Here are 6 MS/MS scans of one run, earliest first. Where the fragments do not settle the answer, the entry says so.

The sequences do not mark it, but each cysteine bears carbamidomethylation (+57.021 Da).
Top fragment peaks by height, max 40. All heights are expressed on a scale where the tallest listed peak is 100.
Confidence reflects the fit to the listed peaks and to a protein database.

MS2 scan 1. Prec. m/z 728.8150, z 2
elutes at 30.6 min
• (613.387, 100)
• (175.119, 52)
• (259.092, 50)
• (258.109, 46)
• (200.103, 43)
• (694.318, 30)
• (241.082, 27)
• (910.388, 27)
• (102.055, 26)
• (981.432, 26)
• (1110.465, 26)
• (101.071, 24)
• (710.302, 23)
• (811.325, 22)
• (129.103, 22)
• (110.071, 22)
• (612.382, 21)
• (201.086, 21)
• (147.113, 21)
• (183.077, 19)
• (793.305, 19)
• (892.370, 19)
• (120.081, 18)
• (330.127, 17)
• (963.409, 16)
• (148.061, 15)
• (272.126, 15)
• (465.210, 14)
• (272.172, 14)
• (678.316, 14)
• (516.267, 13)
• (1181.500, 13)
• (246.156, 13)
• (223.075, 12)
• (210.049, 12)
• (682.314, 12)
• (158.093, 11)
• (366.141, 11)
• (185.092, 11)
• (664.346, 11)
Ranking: {"EETGAHADVAEAQE": "firm"}
Molecular formula: C58H89N17O27 | Share of listed intensity explained: 44% | Bonds covered: 7 of 13
Ion assignments: 148.061 is y1, 259.092 is b2, 811.325 is b8, 910.388 is b9, 981.432 is b10, 1110.465 is b11, 1181.500 is b12, 258.109 is y2-H2O, 330.127 is y3-NH3, 241.082 is b2-H2O, 793.305 is b8-H2O, 892.370 is b9-H2O, 963.409 is b10-H2O, 102.055 is a1, 272.126 is int(AEA), 101.071 is imm Q, 110.071 is imm H

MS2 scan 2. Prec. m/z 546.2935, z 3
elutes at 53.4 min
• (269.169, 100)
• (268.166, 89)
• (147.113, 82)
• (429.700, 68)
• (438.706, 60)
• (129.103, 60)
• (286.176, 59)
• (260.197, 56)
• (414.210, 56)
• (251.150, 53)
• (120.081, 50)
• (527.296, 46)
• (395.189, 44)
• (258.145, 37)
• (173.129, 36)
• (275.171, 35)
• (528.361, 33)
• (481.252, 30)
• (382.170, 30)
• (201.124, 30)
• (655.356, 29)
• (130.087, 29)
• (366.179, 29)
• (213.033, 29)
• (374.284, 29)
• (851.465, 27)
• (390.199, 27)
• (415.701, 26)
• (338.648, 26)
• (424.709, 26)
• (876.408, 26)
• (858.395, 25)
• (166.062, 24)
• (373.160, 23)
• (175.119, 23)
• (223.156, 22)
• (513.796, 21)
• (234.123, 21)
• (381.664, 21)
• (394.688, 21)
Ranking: {"RQELQEPLDEHIK via the M+2 peak": "firm"}
Molecular formula: C70H115N21O24 | Share of listed intensity explained: 25% | Bonds covered: 6 of 12
Ion assignments: 147.113 is y1, 260.197 is y2, 851.465 is y7, 414.210 is b3, 527.296 is b4, 655.356 is b5, 129.103 is y1-H2O, 130.087 is y1-NH3

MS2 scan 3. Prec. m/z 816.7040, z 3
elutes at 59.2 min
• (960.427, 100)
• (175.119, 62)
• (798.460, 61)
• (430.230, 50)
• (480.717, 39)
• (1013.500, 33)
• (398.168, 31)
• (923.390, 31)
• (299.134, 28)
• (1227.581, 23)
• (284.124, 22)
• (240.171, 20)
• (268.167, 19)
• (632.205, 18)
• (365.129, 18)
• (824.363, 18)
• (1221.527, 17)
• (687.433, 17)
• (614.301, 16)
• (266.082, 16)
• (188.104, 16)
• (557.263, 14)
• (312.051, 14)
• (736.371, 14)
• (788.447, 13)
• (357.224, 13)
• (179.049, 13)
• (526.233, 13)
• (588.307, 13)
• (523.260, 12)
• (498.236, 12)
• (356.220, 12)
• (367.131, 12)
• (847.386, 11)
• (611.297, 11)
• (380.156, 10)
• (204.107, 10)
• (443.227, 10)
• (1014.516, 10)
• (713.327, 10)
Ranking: {"GGPGEPGQDGAP(ox)GQPGLP(ox)GSDGTPGEK": "speculative"}
Ion assignments: 430.230 is y4, 588.307 is y6, 847.386 is y9, 960.427 is y10, 480.717 is y10++, 1227.581 is y13, 614.301 is y13++, 398.168 is b5, 923.390 is b11, 1221.527 is b14, 557.263 is y12-NH3++, 380.156 is b5-H2O, 268.167 is int(PGL), 284.124 is int(PGE), 299.134 is int(P(ox)GQ)

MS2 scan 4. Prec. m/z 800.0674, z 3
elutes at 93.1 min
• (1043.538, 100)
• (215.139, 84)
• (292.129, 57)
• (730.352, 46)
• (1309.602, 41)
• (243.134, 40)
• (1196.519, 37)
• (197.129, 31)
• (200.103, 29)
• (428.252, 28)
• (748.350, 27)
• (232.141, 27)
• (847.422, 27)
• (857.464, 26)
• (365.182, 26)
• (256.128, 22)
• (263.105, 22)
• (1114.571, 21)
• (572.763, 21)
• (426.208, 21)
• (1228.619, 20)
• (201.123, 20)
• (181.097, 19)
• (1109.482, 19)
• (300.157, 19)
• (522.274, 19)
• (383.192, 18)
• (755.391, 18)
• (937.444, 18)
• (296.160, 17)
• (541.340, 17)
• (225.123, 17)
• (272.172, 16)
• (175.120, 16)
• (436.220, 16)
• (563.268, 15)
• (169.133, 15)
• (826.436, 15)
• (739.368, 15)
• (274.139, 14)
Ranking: {"ELASAQAALDAENAPVVNAHHAQA": "good"}
Molecular formula: C101H160N32O36 | Share of listed intensity explained: 44% | Bonds covered: 8 of 23
Ion assignments: 426.208 is y4, 563.268 is y5, 748.350 is y7, 847.422 is y8, 1043.538 is y10, 522.274 is y10++, 1114.571 is y11, 1228.619 is y12, 243.134 is b2, 200.103 is y2-H2O, 225.123 is b2-H2O, 296.160 is b3-H2O, 383.192 is b4-H2O, 215.139 is a2, 300.157 is int(ALD)

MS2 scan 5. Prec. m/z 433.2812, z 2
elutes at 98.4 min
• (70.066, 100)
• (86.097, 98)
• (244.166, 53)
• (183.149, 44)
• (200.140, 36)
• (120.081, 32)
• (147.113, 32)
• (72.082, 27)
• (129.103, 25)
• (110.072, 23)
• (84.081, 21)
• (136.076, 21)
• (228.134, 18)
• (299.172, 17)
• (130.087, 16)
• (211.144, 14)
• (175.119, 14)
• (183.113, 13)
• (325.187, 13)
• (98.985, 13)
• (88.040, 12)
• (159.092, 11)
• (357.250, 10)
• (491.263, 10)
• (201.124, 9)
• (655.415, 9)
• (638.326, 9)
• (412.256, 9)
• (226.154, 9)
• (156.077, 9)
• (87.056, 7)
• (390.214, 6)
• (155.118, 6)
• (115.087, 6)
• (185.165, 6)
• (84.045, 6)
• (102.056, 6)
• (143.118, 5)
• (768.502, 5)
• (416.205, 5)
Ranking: {"PLNLALPK": "firm"}
Molecular formula: C41H72N10O10 | Share of listed intensity explained: 68% | Bonds covered: 6 of 7
Ion assignments: 147.113 is y1, 244.166 is y2, 357.250 is y3, 655.415 is y6, 768.502 is y7, 211.144 is b2, 325.187 is b3, 129.103 is y1-H2O, 130.087 is y1-NH3, 226.154 is y2-H2O, 183.149 is a2, 200.140 is int(LN-CO), 228.134 is int(LN), 299.172 is int(NLA), 412.256 is int(LNLA), 70.066 is imm P, 84.081 is imm K-NH3, 86.097 is imm L/I, 87.056 is imm N

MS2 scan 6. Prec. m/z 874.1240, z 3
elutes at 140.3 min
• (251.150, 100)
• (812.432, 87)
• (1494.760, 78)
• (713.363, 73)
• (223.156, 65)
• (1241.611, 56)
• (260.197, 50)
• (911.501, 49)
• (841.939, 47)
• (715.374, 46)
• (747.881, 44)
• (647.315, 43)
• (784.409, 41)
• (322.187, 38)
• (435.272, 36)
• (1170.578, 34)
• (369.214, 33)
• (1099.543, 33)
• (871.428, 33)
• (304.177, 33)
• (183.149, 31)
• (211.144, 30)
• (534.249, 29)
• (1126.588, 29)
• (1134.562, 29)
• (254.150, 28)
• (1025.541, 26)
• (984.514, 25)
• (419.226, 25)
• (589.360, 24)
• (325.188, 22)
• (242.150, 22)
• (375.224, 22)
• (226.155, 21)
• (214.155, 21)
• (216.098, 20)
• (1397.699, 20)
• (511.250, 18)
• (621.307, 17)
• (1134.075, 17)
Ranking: {"HLALYDVVNTPGVAADLSHIDSNAK": "good"}
Molecular formula: C115H182N32O38 | Share of listed intensity explained: 70% | Bonds covered: 16 of 24
Ion assignments: 419.226 is y4, 534.249 is y5, 871.428 is y8, 984.514 is y9, 1099.543 is y10, 1170.578 is y11, 1241.611 is y12, 621.307 is y12++, 1397.699 is y14, 1494.760 is y15, 747.881 is y15++, 251.150 is b2, 322.187 is b3, 435.272 is b4, 713.363 is b6, 812.432 is b7, 911.501 is b8, 1025.541 is b9, 1126.588 is b10, 304.177 is b3-H2O, 223.156 is a2, 216.098 is int(NT), 242.150 is int(VAA), 254.150 is int(PGV), 325.188 is int(PGVA), 511.250 is int(PGVAAD)

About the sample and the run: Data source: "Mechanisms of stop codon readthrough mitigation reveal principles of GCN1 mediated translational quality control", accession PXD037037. The study's record names Caenorhabditis elegans and Homo sapiens. Digestion enzyme: trypsin. For these measurements the instrument was Q Exactive HF and fragmentation was done by HCD.